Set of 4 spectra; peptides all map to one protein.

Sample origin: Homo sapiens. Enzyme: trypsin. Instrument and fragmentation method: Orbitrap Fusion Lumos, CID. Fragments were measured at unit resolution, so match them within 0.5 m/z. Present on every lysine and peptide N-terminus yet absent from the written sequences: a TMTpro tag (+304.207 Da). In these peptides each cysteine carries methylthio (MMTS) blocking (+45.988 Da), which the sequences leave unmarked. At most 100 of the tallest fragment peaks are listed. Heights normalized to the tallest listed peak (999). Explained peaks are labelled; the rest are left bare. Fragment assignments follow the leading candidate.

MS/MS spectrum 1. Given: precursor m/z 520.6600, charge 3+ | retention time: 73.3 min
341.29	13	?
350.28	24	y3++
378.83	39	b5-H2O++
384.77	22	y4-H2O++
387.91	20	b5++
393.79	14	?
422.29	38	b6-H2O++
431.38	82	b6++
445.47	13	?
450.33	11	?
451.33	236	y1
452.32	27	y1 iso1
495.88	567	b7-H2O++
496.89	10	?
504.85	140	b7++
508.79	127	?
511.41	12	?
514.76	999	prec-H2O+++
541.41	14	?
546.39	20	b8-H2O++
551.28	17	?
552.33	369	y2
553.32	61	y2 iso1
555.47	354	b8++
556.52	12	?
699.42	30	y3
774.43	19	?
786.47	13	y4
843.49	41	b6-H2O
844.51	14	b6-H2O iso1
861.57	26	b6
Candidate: LLATASFTK
Confidence: confident, 99%
Not ruled out: none close

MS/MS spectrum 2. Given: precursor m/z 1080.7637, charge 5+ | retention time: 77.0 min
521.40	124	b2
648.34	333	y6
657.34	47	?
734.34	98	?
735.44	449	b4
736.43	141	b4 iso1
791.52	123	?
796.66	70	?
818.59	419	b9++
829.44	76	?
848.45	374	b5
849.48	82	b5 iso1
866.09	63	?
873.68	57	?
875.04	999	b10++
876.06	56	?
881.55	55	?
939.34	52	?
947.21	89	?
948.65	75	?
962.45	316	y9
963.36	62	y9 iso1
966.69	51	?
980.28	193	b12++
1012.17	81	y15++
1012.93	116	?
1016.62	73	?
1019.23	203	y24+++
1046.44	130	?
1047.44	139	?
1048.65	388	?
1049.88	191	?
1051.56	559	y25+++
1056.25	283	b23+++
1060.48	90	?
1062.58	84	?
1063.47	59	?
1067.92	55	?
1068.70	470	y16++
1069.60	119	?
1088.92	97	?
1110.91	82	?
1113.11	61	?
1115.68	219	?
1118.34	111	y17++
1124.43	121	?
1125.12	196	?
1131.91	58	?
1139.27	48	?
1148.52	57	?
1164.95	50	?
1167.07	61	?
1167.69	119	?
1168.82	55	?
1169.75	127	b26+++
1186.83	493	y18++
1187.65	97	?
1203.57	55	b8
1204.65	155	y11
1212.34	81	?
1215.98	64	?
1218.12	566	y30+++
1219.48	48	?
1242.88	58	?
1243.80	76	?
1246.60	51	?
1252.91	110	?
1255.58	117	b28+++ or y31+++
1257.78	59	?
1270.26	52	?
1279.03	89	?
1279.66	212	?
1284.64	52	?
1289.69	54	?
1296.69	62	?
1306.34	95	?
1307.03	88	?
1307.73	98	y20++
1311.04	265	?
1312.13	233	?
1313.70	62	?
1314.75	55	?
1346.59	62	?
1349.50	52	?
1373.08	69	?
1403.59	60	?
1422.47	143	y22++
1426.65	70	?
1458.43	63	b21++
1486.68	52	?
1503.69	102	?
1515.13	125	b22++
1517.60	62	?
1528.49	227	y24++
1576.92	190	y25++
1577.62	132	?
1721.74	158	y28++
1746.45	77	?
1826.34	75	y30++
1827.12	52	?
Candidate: ESVDLPEEKLPISDSPPDTQEIHVIEQEKLEAQDSGEEAR
Confidence: confident, 99%
Not ruled out: none close

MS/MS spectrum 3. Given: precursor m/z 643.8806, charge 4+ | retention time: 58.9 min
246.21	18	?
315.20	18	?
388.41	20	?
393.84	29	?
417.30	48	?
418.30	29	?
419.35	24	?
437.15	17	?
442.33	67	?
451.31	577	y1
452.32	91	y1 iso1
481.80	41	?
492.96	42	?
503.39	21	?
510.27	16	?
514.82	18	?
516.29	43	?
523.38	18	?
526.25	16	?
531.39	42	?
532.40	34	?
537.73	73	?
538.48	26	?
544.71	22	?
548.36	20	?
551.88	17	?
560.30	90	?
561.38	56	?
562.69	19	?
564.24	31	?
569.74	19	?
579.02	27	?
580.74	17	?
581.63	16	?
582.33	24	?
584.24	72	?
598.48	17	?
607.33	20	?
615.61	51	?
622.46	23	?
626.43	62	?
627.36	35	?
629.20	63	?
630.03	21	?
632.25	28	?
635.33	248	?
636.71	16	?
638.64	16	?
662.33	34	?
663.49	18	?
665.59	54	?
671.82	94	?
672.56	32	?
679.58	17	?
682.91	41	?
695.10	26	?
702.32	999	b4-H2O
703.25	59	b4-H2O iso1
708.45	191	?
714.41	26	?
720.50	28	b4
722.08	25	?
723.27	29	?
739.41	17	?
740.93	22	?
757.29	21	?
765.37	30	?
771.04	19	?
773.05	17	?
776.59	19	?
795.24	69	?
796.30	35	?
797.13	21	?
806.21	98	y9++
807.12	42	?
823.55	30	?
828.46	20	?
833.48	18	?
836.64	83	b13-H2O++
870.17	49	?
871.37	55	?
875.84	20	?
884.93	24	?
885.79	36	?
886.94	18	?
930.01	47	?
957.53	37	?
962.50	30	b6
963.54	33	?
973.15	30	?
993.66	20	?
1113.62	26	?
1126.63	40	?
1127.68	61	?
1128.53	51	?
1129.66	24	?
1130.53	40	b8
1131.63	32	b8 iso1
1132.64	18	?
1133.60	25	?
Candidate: SSQLLEPAVEETTKK
Confidence: confident, 99%
Not ruled out: none close

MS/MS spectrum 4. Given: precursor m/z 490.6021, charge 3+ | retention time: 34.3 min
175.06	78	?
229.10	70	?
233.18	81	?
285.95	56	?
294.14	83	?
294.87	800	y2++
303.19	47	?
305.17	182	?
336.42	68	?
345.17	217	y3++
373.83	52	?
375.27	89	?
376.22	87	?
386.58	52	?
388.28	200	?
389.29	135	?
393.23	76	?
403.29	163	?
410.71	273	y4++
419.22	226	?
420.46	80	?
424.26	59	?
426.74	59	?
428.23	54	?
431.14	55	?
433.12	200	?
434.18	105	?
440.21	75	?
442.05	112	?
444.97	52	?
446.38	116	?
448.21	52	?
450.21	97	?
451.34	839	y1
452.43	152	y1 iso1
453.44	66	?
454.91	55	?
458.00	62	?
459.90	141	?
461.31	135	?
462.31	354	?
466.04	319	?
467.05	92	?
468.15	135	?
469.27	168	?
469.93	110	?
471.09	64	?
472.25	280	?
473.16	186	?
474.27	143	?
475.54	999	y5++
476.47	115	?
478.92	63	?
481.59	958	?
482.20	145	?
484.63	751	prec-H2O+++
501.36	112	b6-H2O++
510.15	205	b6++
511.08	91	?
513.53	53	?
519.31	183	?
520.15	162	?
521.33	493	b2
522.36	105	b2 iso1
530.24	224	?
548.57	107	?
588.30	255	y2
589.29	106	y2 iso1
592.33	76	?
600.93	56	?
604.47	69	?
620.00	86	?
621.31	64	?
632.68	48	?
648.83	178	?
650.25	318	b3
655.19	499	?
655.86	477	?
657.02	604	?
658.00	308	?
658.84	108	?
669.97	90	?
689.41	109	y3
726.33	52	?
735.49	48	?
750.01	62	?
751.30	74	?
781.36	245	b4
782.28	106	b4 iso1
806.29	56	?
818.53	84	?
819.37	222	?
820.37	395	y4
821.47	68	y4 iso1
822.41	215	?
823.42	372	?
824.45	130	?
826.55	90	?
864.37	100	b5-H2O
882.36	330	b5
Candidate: TDEMTHK
Confidence: fairly confident, 95%
Not ruled out: none close

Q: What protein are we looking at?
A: Protein ELYS (AHCTF1, Q8WYP5).